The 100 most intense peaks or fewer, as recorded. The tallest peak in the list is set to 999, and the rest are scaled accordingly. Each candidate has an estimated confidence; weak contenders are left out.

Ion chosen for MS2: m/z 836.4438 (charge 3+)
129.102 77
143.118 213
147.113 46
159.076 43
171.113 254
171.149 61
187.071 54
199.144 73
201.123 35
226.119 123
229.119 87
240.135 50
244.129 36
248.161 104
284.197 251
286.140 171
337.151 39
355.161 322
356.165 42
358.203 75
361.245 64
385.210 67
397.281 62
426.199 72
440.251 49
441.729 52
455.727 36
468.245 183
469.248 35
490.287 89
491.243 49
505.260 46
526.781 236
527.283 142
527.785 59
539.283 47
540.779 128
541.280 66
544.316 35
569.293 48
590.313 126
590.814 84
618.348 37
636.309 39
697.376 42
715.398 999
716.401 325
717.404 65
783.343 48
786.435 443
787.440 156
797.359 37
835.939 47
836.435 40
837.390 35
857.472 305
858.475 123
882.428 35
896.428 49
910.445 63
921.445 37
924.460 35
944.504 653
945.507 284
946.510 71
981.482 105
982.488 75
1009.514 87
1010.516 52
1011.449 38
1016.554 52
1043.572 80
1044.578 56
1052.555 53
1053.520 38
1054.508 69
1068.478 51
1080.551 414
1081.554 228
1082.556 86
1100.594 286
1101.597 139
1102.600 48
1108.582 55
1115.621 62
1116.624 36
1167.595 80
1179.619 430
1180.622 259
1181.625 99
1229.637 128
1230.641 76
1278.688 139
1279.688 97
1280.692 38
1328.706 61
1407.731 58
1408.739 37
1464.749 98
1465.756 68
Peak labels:
147.113	y(1)
248.161	y(2)
361.245	y(3)
490.287	y(4)
618.348	y(5)
715.398	y(6)
358.203	y(6)²⁺
786.435	y(7)
857.472	y(8)
944.504	y(9)
1043.572	y(10)
1100.594	y(11)
1229.637	y(12)
1328.706	y(13)
171.113	b(2)
284.197	b(3)
397.281	b(4)
544.316	b(5)
924.460	b(9)
981.482	b(10)
491.243	b(10)²⁺
1080.551	b(11)
540.779	b(11)²⁺
1179.619	b(12)
590.313	b(12)²⁺
1278.688	b(13)
1407.731	b(14)
1464.749	b(15)
1009.514	b(21)²⁺
129.102	y(1)-H2O
385.210	y(7)-NH3²⁺
1016.554	b(11)-CH4SO
1115.621	b(12)-CH4SO
143.118	a(2)
1052.555	a(11)
159.076	internal SA
171.149	internal VV-CO
187.071	internal EG
199.144	internal VV
201.123	internal VE-CO
226.119	internal PQ
229.119	internal VE
240.135	internal AAP
244.129	internal GVS
286.140	internal VEG
337.151	internal PQE-H2O
355.161	internal PQE
426.199	internal APQE
468.245	internal PQEI
569.293	internal PQEIT
356.165	internal PQE M+1
469.248	internal PQEI M+1
541.280	b(11)²⁺ M+1
590.814	b(12)²⁺ M+1
716.401	y(6) M+1
717.404	y(6) M+2
787.440	y(7) M+1
858.475	y(8) M+1
945.507	y(9) M+1
946.510	y(9) M+2
982.488	b(10) M+1
1044.578	y(10) M+1
1081.554	b(11) M+1
1082.556	b(11) M+2
1101.597	y(11) M+1
1102.600	y(11) M+2
1116.624	b(12)-CH4SO M+1
1180.622	b(12) M+1
1181.625	b(12) M+2
1230.641	y(12) M+1
1279.688	b(13) M+1
1280.692	b(13) M+2
1408.739	b(14) M+1
1465.756	b(15) M+1
Plausible peptides: {"AVLLM[Oxidation]AGDHGVVVEGVSAAPQEITK": 0.99}
Mods: oxidation on M5
Elemental formula: C109H183N29O36S
Theoretical neutral mass: 2506.3101 Da
Error: -0.2 ppm
Matched intensity: 87%
Cleavages seen: 20 of 24
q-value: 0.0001
Organism: Dehalobacter restrictus

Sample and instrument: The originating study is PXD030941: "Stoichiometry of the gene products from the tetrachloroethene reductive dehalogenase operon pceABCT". The sample was prepared from Dehalobacter restrictus. Protein cleavage by trypsin. The peptide ions were fragmented by HCD; the mass spectrometer was Orbitrap Exploris 480.